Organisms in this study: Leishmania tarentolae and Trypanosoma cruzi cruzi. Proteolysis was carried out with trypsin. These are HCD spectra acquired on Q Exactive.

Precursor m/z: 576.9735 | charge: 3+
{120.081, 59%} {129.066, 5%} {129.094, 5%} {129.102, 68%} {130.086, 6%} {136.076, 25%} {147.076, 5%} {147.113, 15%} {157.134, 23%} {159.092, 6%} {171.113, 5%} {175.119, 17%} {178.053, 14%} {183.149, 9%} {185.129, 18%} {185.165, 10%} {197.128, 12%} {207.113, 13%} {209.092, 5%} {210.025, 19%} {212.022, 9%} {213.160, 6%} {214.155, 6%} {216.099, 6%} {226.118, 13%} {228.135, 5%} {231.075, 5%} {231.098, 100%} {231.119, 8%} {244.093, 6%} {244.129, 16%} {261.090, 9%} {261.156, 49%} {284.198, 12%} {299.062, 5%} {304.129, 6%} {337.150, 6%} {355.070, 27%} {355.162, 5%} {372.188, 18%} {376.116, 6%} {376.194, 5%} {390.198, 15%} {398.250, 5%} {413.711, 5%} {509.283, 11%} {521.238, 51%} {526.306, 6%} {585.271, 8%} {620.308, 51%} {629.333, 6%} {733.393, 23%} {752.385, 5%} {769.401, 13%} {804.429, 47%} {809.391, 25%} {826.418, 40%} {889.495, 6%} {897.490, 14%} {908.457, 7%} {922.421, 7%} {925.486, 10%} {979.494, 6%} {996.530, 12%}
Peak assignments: 147.113 y1 +K; 261.156 y2 +N; 390.198 y3 +E; 521.238 y4 +M; 620.308 y5 +V; 733.393 y6 +L; 804.429 y7 +A; 398.250 b3 +QLR; 526.306 b4 +Q; 769.401 b6 +QD; 826.418 b7 +G; 413.711 b7++; 925.486 b8 +V; 996.530 b9 +A; 129.102 y1-H2O; 130.086 y1-NH3; 244.129 y2-NH3; 372.188 y3-H2O; 509.283 b4-NH3; 376.194 b6-H2O++; 809.391 b7-NH3; 908.457 b8-NH3; 979.494 b9-NH3; 214.155 a2; 897.490 a8; 157.134 int. AL-CO; 171.113 int. VA; 185.129 int. AL; 185.165 int. LV-CO; 213.160 int. LV; 216.099 int. QD-CO; 228.135 int. GVA; 244.093 int. QD; 261.090 int. ME; 284.198 int. VAL
Candidate: QLRQQDGVALVMENK (almost certain, 99%)
Modifications: none
Calculated monoisotopic mass: 1727.8989 Da
Precursor error: -0.1 ppm
Cleavages seen: 11 of 14
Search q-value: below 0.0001
Protein: Uncharacterized protein (LtaPh_1708400, A0A640KF08)
Position in protein: 331-345
Organism: Leishmania tarentolae
Neutral mass: 1727.899 Da